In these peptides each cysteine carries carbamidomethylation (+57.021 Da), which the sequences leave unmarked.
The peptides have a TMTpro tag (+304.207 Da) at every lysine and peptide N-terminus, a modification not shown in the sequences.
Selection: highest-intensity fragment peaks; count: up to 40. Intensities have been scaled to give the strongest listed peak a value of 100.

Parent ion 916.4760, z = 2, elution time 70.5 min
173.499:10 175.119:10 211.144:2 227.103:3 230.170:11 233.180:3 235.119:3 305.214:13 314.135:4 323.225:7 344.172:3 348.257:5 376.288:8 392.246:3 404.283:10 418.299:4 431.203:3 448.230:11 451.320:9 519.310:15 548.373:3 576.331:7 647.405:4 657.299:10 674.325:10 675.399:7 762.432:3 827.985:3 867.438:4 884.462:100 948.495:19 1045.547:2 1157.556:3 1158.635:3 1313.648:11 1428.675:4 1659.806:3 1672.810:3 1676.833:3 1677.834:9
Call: VDGVSADPIPESWR (confidence 99%)
Modifications: only the fixed ones
Elemental formula: C75[13C]7H127N19[15N]2O26
Calculated mass: 1830.9437 Da
Mass error: -3.4 ppm
Bond coverage: 10 of 13
Precursor neutral mass: 1830.937 Da
Labelled peaks: 175.12 y1, 211.14 int(PI), 227.10 int(PE), 305.21 tag ion, 314.14 int(PES), 344.17 y2-NH3, 376.29 a1, 404.28 b1, 431.20 y3-NH3, 448.23 y3, 519.31 b2, 576.33 b3, 647.41 a4, 657.30 y5-NH3, 674.33 y5, 675.40 b4, 762.43 b5, 867.44 y7-NH3, 884.46 y7, 948.50 b7, 1045.55 b8, 1157.56 y10, 1158.64 b9, 1313.65 y12, 1428.68 y13

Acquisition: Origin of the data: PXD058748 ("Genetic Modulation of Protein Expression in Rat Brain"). The sample under study is from Rattus norvegicus. Sample details: material: whole brain. Proteins were proteolysed with trypsin. Instrument: Orbitrap Fusion (fragmentation by HCD).